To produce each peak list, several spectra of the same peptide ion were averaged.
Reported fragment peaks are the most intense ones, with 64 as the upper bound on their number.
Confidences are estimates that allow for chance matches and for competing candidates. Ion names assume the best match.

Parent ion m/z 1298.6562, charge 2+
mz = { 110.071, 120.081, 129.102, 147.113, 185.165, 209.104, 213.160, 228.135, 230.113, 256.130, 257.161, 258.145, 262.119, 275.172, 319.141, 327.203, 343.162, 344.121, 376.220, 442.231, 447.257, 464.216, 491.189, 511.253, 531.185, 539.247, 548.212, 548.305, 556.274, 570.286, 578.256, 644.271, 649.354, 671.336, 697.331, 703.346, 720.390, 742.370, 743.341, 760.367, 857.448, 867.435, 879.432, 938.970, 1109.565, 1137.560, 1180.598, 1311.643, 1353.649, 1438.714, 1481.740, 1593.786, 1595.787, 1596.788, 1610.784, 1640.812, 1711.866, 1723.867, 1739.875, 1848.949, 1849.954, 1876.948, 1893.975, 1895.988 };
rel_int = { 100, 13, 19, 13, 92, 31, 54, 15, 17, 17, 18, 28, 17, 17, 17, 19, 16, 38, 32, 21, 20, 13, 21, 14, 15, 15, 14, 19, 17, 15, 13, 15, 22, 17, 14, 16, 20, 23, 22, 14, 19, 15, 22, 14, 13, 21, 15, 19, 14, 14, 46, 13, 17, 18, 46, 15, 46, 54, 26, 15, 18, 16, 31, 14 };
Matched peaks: 147.113 = y1, 275.172 = y2, 376.220 = y3, 447.257 = y4, 548.305 = y5, 649.354 = y6, 720.390 = y7, 857.448 = y8, 1610.784 = y15, 1723.867 = y16, 1893.975 = y18, 213.160 = b2, 327.203 = b3, 442.231 = b4, 556.274 = b5, 703.346 = b6, 760.367 = b7, 1137.560 = b10, 1438.714 = b13, 1640.812 = b15, 1739.875 = b16, 1876.948 = b17, 938.970 = b17 2+, 129.102 = y1-H2O, 257.161 = y2-H2O, 258.145 = y2-NH3, 539.247 = b5-NH3, 743.341 = b7-NH3, 185.165 = a2, 1109.565 = a10, 1711.866 = a16, 1848.949 = a17, 209.104 = HA internal, 228.135 = IN internal, 230.113 = TQ internal, 262.119 = NF internal, 319.141 = NFG internal, 343.162 = IND internal, 344.121 = NDN internal, 491.189 = NDNF internal, 110.071 = Imm-H, 120.081 = Imm-F, 1849.954 = a17 M+1
Sequence: VINDNFGIIEGLMTTVHATTATQK, carrying a sodium ion in place of a proton (+21.982 Da) at an undetermined site (confident)
Protein: Glyceraldehyde-3-phosphate dehydrogenase A (gapA, P0A9B2) | Organism: Escherichia coli

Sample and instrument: Organism(s): Escherichia coli. Ions fragmented via HCD.